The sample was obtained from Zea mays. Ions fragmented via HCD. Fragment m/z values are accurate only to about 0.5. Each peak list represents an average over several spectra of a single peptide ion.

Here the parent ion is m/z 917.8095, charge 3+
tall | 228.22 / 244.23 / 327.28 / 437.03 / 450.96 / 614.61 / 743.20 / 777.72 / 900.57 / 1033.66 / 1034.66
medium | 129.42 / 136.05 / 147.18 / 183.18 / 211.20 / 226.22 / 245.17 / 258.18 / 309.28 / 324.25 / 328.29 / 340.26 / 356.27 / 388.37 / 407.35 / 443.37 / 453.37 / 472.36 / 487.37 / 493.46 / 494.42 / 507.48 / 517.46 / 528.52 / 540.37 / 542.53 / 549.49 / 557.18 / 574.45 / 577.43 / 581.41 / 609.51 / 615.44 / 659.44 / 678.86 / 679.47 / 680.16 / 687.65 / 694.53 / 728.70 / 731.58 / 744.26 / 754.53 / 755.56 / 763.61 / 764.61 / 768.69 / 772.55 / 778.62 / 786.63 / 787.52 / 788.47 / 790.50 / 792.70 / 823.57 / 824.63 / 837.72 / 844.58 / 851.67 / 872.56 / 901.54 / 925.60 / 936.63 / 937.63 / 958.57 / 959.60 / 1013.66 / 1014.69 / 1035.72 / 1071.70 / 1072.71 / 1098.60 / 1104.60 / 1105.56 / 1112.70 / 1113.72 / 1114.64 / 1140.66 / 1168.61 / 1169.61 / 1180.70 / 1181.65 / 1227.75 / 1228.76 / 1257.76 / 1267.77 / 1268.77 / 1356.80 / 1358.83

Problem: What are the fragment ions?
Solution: 147.18 is y1 +K | 244.23 is y2 +P | 407.35 is y3 +Y | 581.41 is y5 +SS | 694.53 is y6 +I | 823.57 is y7 +E | 936.63 is y8 +L | 1033.66 is y9 +P | 517.46 is y9++ | 1180.70 is y10 +F | 1267.77 is y11 +S | 228.22 is b2 +LN | 327.28 is b3 +V | 577.43 is b5 +LH | 900.57 is b7 +WH | 450.96 is b7++ | 1013.66 is b8 +I | 507.48 is b8++ | 1112.70 is b9 +V | 1227.75 is b10 +D | 614.61 is b10++ | 1356.80 is b11 +E | 678.86 is b11++ | 743.20 is b12++ +Q | 786.63 is b13++ +S | 226.22 is y2-H2O | 211.20 is b2-NH3 | 309.28 is b3-H2O | 777.72 is b13-H2O++ | 549.49 is a5 | 872.56 is a7 | 136.05 is imm Y | 824.63 is y7 isotope | 901.54 is b7 isotope | 937.63 is y8 isotope | 1014.69 is b8 isotope | 1034.66 is y9 isotope | 1113.72 is b9 isotope | 1181.65 is y10 isotope | 1228.76 is b10 isotope | 1268.77 is y11 isotope

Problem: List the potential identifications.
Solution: LNVLHWHIVDEQSFPLEISSYPK 99%

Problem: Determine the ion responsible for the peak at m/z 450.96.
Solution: The peak at m/z 450.96 belongs to b7++, i.e. the first 7 residues (LNVLHWH), charge 2+.

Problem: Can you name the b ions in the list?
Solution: b2, b3, b5, b7, b8, b9, b10, b11, b12 and b13.

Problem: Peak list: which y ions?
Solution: y1, y2, y3, y5, y6, y7, y8, y9, y10 and y11.